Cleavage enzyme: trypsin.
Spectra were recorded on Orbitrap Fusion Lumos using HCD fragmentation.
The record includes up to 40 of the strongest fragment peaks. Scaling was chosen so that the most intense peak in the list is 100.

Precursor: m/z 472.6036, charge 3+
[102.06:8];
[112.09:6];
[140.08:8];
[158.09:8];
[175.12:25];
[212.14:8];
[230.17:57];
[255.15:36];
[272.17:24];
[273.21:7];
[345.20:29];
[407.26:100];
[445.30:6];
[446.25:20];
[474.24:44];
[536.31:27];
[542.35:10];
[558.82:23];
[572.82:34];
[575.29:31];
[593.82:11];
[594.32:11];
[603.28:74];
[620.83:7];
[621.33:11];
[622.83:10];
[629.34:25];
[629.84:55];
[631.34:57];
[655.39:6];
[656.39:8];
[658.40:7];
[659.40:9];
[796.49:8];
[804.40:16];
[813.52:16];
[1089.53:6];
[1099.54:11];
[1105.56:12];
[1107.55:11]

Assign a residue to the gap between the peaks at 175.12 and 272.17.
The observed gap, 97.05, agrees with the residue mass of proline (P), 97.05.

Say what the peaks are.
175.12: y1; 272.17: y2; 813.52: y5; 407.26: y5^2; 536.31: y7^2; 345.20: b1; 474.24: b2; 603.28: b3; 572.82: b6^2; 158.09: y1-NH3; 255.15: y2-NH3; 796.49: y5-NH3; 446.25: a2; 575.29: a3; 445.30: int. SK(tmt); 542.35: int. PSK(tmt); 102.06: imm. E; 112.09: imm. R-NH3; 230.17: tag ion

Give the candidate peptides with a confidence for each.
(tmt)-DEEPSK(tmt)PR
Match confidence: 0.99

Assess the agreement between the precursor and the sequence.
Compared with the calculated m/z (472.6013), the error amounts to +4.8 ppm.

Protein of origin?
Stage 0 sporulation protein A homolog (Dhaf_1561, B8FP86), residues 154 to 161.

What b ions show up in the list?
b1, b2, b3 and b6.

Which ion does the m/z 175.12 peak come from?
The annotation at m/z 175.12 is y1, which stands for the last residue (R), charge 1+.